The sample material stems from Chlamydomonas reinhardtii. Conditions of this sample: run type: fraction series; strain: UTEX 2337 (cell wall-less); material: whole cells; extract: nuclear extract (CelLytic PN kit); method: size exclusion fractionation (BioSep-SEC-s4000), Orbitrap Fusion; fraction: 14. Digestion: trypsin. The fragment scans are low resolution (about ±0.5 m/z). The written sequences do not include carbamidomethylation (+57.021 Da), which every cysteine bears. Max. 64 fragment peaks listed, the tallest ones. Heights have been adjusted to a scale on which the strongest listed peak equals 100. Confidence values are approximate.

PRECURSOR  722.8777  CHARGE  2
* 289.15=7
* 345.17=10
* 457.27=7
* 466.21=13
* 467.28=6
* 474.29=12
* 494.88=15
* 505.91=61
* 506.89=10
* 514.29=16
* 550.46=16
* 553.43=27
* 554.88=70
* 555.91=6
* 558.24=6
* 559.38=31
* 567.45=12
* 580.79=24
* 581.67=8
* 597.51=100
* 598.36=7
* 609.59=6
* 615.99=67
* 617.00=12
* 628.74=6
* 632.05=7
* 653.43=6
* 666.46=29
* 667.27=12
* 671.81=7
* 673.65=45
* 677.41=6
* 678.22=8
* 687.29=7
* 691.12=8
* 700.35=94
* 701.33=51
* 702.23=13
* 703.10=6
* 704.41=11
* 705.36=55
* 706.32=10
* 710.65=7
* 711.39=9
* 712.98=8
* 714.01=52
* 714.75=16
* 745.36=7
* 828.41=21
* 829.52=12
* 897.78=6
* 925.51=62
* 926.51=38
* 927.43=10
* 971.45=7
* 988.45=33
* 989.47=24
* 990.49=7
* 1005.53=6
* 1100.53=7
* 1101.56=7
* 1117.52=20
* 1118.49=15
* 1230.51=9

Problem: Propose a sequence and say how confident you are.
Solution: {"ITLECKPEELGR": "99%"}

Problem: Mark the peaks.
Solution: 345.17 [y3] | 474.29 [y4] | 494.88 [y8++] | 559.38 [y9++] | 615.99 [y10++] | 666.46 [y11++] | 700.35 [y6] | 701.33 [y6 iso1] | 714.01 [precursor-H2O++] | 745.36 [b6] | 828.41 [y7] | 829.52 [y7 iso1] | 988.45 [y8] | 989.47 [y8 iso1] | 1117.52 [y9] | 1118.49 [y9 iso1] | 1230.51 [y10]

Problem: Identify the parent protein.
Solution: HSA domain-containing protein (CHLRE_13g605800v5, A0A2K3D1G2), residues 93 to 104.

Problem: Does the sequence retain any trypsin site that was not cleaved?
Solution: Zero.